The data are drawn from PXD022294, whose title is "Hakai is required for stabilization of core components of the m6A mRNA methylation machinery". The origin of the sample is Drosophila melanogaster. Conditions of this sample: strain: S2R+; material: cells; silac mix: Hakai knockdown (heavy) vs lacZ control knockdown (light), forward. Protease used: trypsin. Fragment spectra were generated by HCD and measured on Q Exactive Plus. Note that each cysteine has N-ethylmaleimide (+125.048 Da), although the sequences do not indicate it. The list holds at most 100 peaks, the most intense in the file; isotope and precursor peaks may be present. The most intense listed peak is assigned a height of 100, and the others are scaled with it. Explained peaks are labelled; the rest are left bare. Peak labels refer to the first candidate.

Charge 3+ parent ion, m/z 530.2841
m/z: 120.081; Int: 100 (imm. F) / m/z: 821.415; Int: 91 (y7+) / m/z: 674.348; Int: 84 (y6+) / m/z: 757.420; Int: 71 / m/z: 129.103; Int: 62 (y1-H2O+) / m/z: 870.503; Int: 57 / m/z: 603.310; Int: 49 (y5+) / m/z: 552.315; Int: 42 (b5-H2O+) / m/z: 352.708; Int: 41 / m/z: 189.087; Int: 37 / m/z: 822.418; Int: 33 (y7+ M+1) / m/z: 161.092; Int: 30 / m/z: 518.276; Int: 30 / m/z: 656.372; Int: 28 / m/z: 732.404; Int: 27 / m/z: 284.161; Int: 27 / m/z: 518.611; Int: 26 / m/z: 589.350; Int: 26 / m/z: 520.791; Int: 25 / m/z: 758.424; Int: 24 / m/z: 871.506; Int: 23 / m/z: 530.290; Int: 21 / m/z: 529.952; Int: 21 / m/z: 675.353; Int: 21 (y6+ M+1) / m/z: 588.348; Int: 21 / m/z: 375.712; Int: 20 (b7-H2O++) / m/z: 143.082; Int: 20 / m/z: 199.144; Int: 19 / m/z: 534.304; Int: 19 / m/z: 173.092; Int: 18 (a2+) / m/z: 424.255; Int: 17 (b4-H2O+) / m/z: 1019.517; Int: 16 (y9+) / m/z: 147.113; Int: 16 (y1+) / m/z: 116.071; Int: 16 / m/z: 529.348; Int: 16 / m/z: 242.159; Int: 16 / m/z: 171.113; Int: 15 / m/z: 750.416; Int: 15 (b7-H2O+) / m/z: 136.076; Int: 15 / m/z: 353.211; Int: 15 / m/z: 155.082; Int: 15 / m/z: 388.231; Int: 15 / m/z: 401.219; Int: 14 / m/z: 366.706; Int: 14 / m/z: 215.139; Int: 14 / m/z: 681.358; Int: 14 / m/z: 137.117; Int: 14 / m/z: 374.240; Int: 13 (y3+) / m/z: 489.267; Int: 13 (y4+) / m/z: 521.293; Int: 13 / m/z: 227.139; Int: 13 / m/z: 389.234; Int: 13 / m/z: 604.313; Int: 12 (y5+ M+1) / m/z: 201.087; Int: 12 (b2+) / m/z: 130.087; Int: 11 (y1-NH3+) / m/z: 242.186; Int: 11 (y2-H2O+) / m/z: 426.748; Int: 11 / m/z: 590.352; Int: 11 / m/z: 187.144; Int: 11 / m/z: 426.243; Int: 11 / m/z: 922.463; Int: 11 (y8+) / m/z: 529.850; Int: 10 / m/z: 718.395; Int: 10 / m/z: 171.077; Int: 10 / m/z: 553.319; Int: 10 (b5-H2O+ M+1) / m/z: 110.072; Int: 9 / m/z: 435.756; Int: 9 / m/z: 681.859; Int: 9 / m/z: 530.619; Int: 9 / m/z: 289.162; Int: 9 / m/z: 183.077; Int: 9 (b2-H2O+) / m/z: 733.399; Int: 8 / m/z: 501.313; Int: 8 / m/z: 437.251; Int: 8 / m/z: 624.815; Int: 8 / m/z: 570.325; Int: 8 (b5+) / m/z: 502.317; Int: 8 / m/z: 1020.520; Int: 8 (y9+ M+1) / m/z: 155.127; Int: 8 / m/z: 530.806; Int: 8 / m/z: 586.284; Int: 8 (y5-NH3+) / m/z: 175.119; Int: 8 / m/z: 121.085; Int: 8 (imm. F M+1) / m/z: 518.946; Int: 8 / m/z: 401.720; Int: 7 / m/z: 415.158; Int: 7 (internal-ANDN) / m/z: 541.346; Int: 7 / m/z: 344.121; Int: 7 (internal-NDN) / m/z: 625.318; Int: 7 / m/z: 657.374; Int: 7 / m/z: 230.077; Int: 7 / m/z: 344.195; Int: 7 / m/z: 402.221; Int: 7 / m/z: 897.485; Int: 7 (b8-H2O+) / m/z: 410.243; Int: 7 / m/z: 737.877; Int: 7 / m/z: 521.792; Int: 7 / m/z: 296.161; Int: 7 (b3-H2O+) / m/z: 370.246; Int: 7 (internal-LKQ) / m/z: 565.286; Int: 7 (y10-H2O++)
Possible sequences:
1. EALKQPTFANDNIK [0.99]
Modifications: none
Formula: C70H113N19O23
Monoisotopic mass: 1587.8257 Da
Precursor mass error: +3.0 ppm
Intensity explained: 41%
Bonds covered: 9 of 13
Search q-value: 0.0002
Protein: Ran GTPase-activating protein (RanGAP, Q9VIW3)
Location: 571-584
Residues whose order the peaks leave open: E1-A2, L3-Q5, N12-I13